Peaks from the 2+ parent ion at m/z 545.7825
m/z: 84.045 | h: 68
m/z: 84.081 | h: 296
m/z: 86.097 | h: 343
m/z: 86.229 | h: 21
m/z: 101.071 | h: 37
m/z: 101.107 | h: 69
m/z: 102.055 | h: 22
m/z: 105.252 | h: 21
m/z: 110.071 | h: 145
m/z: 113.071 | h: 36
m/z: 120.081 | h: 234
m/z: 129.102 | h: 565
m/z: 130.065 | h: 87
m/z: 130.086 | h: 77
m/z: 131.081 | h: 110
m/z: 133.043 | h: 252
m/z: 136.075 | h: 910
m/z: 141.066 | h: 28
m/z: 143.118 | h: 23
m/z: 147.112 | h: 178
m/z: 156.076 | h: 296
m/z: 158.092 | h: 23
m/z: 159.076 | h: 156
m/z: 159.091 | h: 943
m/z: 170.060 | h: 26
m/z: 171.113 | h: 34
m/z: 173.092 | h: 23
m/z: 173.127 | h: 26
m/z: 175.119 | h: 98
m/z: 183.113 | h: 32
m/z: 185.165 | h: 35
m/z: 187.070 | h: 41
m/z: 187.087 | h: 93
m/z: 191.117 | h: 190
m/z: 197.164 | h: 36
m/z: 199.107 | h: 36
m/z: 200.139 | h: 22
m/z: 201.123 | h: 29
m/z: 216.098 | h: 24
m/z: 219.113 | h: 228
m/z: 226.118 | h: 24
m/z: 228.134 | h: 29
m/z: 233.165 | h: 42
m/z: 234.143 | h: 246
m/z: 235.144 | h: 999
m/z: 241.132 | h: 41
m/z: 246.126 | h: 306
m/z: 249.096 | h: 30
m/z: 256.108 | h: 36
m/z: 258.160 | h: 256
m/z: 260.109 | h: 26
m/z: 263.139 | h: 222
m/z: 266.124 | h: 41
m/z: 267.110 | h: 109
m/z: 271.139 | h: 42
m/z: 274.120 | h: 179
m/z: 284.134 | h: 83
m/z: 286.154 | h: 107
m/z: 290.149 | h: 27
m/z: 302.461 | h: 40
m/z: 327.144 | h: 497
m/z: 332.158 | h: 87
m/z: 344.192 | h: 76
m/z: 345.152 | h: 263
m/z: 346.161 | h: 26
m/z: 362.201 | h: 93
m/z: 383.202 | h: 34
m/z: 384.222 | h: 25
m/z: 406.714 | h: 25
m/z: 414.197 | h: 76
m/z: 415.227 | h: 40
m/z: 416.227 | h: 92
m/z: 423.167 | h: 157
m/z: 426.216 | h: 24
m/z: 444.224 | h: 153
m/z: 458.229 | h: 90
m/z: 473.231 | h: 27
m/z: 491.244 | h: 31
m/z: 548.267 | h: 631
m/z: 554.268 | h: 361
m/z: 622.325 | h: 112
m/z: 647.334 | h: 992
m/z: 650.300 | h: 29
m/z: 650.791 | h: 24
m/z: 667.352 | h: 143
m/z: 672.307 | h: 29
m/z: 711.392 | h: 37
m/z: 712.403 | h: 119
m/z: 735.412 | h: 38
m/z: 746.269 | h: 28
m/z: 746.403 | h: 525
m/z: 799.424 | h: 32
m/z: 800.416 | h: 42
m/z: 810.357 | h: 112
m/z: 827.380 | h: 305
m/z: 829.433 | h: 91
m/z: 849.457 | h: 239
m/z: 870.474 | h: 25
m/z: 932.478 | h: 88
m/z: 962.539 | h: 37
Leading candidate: ASWVVGEQSK [99%]
Modified residues: none
Chemical formula: C48H75N13O16
Explained intensity: 44%
Cleavages seen: 8 of 9
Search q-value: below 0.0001
Protein: Gamma-interferon inducible lysosomal thiol reductase (100117923, A0A7M7LLQ4)
Position in protein: 68-77
Organism: Nasonia vitripennis
Observed mass: 1089.550 Da
Interpreted peaks: y1 147.11, y2 234.14, y3 362.20, y4 491.24, y5 548.27, y6 647.33, y7 746.40, y8 932.48, b2 159.08, b3 345.15, b4 444.22, y1-H2O 129.10, y1-NH3 130.09, y3-H2O 344.19, y4-H2O 473.23, y5-NH3++ 266.12, y8-NH3++ 458.23, b2-H2O 141.07, b3-H2O 327.14, b4-H2O 426.22, a2 131.08, a4 416.23, int. VGEQ 414.20, E-H2O immonium 84.05, K-NH3 immonium 84.08, Q immonium 101.07, K immonium 101.11, E immonium 102.06, W immonium 159.09
Probable second peptide in the scan: YVC[Carbamidomethyl]IGNVQH, charge 2, m/z 545.26; its peaks: y1 156.08, b2 263.14, y2 284.13, y3 383.20, b3 423.17, y5 554.27, y6 667.35, y7 827.38

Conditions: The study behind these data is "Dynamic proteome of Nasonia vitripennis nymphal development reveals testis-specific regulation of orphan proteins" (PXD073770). The material is from Nasonia vitripennis. Peptides were produced with trypsin as the protease. MS used: Q Exactive HF.